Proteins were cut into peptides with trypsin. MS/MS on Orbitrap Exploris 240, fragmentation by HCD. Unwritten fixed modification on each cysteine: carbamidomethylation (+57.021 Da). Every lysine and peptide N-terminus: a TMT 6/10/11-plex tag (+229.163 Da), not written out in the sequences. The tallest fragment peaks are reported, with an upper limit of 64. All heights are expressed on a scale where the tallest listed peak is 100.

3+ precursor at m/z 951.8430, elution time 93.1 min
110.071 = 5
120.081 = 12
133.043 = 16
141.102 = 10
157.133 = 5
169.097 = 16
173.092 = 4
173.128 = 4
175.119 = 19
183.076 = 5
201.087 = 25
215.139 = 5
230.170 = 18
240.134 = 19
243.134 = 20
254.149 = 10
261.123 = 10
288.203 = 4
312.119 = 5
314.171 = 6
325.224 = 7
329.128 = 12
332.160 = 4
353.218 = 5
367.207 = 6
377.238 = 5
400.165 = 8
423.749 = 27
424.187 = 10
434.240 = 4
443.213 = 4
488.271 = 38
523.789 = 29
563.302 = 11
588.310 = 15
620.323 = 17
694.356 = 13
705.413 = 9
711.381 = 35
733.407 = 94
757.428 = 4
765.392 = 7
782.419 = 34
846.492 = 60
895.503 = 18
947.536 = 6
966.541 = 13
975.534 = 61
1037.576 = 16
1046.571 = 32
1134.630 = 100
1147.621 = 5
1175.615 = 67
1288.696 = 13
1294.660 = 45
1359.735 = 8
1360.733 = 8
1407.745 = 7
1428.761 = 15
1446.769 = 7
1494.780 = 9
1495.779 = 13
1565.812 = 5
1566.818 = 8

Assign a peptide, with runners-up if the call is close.
FGEGLLEAELASLCPAAIAPYYLR [0.99]

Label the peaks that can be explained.
120.081 (F immonium), 133.043 (C(cam) immonium), 141.102 (int(PA-CO)), 169.097 (int(PA)), 173.092 (int(EA-CO)), 175.119 (y1), 183.076 (int(EA-H2O)), 201.087 (int(EA)), 215.139 (int(LE-CO)), 230.170 (cleaved tag), 240.134 (int(PAA)), 243.134 (int(LE)), 261.123 (int(PY)), 288.203 (y2), 314.171 (int(LEA)), 329.128 (int(CPA)), 332.160 (int(APY)), 353.218 (int(PAAI)), 377.238 (b1), 400.165 (int(CPAA)), 424.187 (int(PYY)), 434.240 (y3-NH3), 443.213 (int(LEAE)), 563.302 (b3), 620.323 (b4), 694.356 (y5-NH3), 705.413 (a5), 711.381 (y5), 733.407 (b5), 765.392 (y6-NH3), 782.419 (y6), 846.492 (b6), 895.503 (y7), 947.536 (a7), 966.541 (y8), 975.534 (b7), 1037.576 (y9), 1046.571 (b8), 1134.630 (y10), 1147.621 (a9), 1175.615 (b9), 1288.696 (b10), 1294.660 (y11), 1359.735 (b11), 1360.733 (b11 M+1), 1407.745 (y12), 1428.761 (b12-H2O), 1446.769 (b12), 1494.780 (y13), 1495.779 (y13 M+1), 1565.812 (y14), 1566.818 (y14 M+1)

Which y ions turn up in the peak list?
y1, y2, y5, y6, y7, y8, y9, y10, y11, y12, y13 and y14.